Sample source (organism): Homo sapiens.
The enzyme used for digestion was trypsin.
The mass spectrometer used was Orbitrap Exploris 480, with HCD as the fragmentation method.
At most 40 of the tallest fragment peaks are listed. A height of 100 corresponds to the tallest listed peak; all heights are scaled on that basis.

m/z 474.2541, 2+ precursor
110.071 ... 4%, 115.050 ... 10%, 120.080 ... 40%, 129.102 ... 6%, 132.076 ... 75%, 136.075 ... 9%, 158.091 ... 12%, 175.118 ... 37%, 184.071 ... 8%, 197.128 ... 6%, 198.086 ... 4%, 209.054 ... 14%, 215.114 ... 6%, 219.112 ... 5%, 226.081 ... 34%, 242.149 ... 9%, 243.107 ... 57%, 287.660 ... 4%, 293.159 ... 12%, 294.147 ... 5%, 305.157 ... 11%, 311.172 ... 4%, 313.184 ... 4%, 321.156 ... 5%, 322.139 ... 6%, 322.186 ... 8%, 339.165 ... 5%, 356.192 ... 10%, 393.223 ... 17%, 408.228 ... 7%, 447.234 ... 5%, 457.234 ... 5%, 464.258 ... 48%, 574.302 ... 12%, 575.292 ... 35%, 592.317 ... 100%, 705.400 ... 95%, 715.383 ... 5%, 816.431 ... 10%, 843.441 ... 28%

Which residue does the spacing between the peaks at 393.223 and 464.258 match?
Observed 71.035, residue mass 71.037, matched to alanine (A).

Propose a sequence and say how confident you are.
NQIQAAFR
Confidence: 99%

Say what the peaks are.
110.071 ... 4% unassigned, 115.050 ... 10% unassigned, 120.080 ... 40% F immonium, 129.102 ... 6% unassigned, 132.076 ... 75% unassigned, 136.075 ... 9% unassigned, 158.091 ... 12% y1-NH3+, 175.118 ... 37% y1+, 184.071 ... 8% unassigned, 197.128 ... 6% unassigned, 198.086 ... 4% unassigned, 209.054 ... 14% unassigned, 215.114 ... 6% a2+, 219.112 ... 5% int. AF, 226.081 ... 34% b2-NH3+, 242.149 ... 9% int. QI, 243.107 ... 57% b2+, 287.660 ... 4% unassigned, 293.159 ... 12% unassigned, 294.147 ... 5% unassigned, 305.157 ... 11% y2-NH3+, 311.172 ... 4% unassigned, 313.184 ... 4% int. IQA, 321.156 ... 5% unassigned, 322.139 ... 6% unassigned, 322.186 ... 8% y2+, 339.165 ... 5% b3-NH3+, 356.192 ... 10% b3+, 393.223 ... 17% y3+, 408.228 ... 7% unassigned, 447.234 ... 5% y4-NH3+, 457.234 ... 5% unassigned, 464.258 ... 48% y4+, 574.302 ... 12% unassigned, 575.292 ... 35% y5-NH3+, 592.317 ... 100% y5+, 705.400 ... 95% y6+, 715.383 ... 5% unassigned, 816.431 ... 10% y7-NH3+, 843.441 ... 28% unassigned

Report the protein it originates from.
Small ribosomal subunit protein uS2 (RPSA, P08865), residues 110 to 117.

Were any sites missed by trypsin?
There are none.